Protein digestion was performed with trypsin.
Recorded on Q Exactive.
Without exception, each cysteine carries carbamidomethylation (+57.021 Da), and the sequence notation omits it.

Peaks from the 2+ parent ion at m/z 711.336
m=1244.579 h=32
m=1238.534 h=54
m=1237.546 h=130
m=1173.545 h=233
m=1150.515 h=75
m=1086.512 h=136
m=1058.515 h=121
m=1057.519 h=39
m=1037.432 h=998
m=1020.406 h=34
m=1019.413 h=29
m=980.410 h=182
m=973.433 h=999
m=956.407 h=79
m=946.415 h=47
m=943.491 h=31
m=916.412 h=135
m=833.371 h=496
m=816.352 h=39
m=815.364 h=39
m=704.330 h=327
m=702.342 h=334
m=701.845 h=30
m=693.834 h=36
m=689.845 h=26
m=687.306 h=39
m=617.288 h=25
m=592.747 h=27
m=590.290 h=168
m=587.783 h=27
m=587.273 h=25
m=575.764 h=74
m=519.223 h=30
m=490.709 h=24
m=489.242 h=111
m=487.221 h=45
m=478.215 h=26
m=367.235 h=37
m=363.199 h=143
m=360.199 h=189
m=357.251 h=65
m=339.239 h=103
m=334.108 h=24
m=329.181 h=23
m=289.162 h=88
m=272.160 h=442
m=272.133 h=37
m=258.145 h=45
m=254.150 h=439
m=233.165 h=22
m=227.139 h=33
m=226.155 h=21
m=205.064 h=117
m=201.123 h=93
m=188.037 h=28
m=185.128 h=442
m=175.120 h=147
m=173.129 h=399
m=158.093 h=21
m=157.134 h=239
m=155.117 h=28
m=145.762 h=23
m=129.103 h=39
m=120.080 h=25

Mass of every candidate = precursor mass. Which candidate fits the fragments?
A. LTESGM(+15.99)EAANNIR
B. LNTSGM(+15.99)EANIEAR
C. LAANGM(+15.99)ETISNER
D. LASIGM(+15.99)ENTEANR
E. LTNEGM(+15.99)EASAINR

Candidate D, LASIGM(+15.99)ENTEANR.

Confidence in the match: very high, 99%
Fragment ions:
mz,ion
973.433,y9-CH4SO
1037.432,y9
833.371,y7
272.160,b3
185.128,b2
254.150,b3-H2O
173.129,SI-CO internal
704.330,y6
157.134,a2
1173.545,y11-CH4SO
360.199,y3
980.410,y8
590.290,y5
175.120,y1
1086.512,y10-CH4SO
916.412,b9-NH3
1237.546,y11
205.064,GM(+15.99) internal
489.242,y4
201.123,SI internal
289.162,y2
1150.515,y10
575.764,y10^2
258.145,SIG internal
487.221,y9-CH4SO^2
816.352,y7-NH3
687.306,y6-NH3
815.364,b8-NH3
367.235,b4-H2O
272.133,y2-NH3
1020.406,y9-NH3
1244.579,y12-CH4SO
519.223,y9^2
1019.413,y9-H2O
334.108,GM(+15.99)E internal
490.709,y8^2
329.181,ASIG internal
158.093,y1-NH3